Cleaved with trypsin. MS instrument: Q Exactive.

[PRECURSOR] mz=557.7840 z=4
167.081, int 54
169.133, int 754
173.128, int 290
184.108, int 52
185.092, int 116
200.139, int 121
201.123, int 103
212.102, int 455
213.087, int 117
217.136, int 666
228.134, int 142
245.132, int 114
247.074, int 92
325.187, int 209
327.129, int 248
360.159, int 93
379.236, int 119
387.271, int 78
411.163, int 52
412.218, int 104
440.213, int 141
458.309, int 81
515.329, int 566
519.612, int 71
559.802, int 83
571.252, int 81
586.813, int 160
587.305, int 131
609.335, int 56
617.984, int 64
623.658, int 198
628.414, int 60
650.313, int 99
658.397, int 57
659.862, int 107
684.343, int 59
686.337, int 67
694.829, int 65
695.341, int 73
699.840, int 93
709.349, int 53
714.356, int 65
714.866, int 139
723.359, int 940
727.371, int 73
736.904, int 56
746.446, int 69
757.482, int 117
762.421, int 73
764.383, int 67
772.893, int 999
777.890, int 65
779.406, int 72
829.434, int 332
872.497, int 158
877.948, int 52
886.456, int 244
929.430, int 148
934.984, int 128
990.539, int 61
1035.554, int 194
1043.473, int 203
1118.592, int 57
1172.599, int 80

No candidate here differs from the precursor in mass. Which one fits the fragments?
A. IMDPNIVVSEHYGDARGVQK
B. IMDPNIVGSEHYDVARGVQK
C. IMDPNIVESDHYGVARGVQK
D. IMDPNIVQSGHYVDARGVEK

The answer is B. The matched b and y ions number 12 for A, 16 for B, 13 for C and 11 for D.

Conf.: 99%
Fragment assignments:
772.893,y14^2
723.359,y13^2
217.136,a2
212.102,internal PN
829.434,y15^2
327.129,internal DPN
886.456,y16^2
325.187,internal PNI
623.658,y17^3
1035.554,y9
586.813,y10^2
872.497,y8
228.134,internal NI
440.213,internal DPNI
934.984,y17^2
200.139,internal NI-28
379.236,y7^2
213.087,internal DP
185.092,internal DP-28
245.132,b2
360.159,b3
247.074,internal MD
571.252,b5
1172.599,y10
686.337,y12-17^2
764.383,y14-17^2
714.356,y13-18^2
684.343,b6
658.397,y6
184.108,internal PN-28
411.163,internal GSEH
877.948,y16-17^2
Probably co-isolated: SLERAEAGDNLGALVR, charge 3, m/z 557.63; its peaks: b2 201.123, y3 387.271, y4 458.309, y5 515.329, y6 628.414, b9 929.430, b10 1043.473